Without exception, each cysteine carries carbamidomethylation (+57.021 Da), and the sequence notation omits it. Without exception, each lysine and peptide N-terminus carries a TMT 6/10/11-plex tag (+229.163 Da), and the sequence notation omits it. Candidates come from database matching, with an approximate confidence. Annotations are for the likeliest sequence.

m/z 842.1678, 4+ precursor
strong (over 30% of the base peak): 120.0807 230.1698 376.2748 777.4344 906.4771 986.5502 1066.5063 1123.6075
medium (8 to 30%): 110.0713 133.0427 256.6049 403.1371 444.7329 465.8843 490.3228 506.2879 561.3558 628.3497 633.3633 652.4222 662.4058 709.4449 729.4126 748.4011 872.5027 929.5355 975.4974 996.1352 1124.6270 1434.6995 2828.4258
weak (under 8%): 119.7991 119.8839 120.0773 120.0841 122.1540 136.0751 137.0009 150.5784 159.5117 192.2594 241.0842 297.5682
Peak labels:
120.0807,imm F
1066.5063,b7
376.2748,y1
986.5502,y7
230.1698,cleaved tag
777.4344,b5
906.4771,b6
1123.6075,y8
561.3558,b3
133.0427,imm C(cam)
662.4058,b4
490.3228,b2
872.5027,y5
110.0713,imm H
929.5355,y6
709.4449,y4
652.4222,y3
748.4011,y11++
403.1371,internal-CNQ
136.0751,imm Y
Interpretation: LFATDECFAICNQALQMHGGYGYLK 99%
PTMs: only the fixed ones; Molecular formula: C145[13C]8H231N35[15N]2O42S3; Theoretical neutral mass: 3364.6449 Da; Precursor mass error: -0.8 ppm; Explained intensity: 80%; Bond coverage: 14 of 24; Protein's organism: Homo sapiens; Order not shown by the fragments: L1-F2, F8-A14, L15-M17, Y23-L24

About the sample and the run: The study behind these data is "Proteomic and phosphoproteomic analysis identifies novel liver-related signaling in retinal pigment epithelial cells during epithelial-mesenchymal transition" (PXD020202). Sampled organism(s): Homo sapiens. The sample: strain: hiPSC-derived retinal pigment epithelium (from IMR-90 fibroblast iPSCs); material: cells. The proteins were cleaved with trypsin. MS instrument: Q Exactive. Charge deconvolution was applied to those fragments whose charge was readable.